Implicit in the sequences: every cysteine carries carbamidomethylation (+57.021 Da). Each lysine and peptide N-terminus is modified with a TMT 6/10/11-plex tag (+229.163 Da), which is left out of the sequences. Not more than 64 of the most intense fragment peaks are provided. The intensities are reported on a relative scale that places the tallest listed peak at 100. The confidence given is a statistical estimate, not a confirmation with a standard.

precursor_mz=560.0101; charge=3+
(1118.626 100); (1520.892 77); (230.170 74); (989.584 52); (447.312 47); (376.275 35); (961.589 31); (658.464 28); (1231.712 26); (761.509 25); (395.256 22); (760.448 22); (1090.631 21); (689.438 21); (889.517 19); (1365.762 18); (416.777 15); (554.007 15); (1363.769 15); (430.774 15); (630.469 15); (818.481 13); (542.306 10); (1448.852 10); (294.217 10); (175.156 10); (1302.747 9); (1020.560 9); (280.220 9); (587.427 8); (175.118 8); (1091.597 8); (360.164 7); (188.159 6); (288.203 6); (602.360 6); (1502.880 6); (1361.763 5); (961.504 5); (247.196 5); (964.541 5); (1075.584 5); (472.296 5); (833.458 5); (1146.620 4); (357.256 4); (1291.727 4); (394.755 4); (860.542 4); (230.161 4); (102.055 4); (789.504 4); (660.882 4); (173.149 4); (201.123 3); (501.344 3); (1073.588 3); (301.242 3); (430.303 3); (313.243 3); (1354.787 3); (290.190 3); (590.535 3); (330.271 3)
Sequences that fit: {"KAMAEELAK": "99%"}
Molecular formula: C66[13C]12H135N14[15N]3O20S | Calculated monoisotopic mass: 1677.0104 Da | Share of listed intensity explained: 66% | Backbone bonds with an ion: 8 of 8 | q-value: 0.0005 | From protein: FAST kinase domain-containing protein 4 (Tbrg4, Q91YM4) | Position in protein: 622-630 | Taxon: Mus musculus | Precursor neutral mass: 1677.008 Da | Residues whose order the peaks leave open: none
Annotation: 376.275 (y1), 447.312 (y2), 689.438 (y4), 818.481 (y5), 889.517 (y6), 1020.560 (y7), 1091.597 (y8), 587.427 (b1), 294.217 (b1^2), 658.464 (b2), 789.504 (b3), 395.256 (b3^2), 860.542 (b4), 430.774 (b4^2), 989.584 (b5), 1118.626 (b6), 1231.712 (b7), 1302.747 (b8), 1073.588 (y8-18), 630.469 (a2), 761.509 (a3), 961.589 (a5), 1090.631 (a6), 554.007 (precursor-18^3), 102.055 (Imm-E), 230.170 (cleaved tag)

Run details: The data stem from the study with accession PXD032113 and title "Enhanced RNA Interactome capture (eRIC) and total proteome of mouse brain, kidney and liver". Taxonomy: Mus musculus. The sample: strain: C57BL/6J; genotype: wild type. Digestion was done with trypsin. Note that the instrument was Orbitrap Fusion Lumos.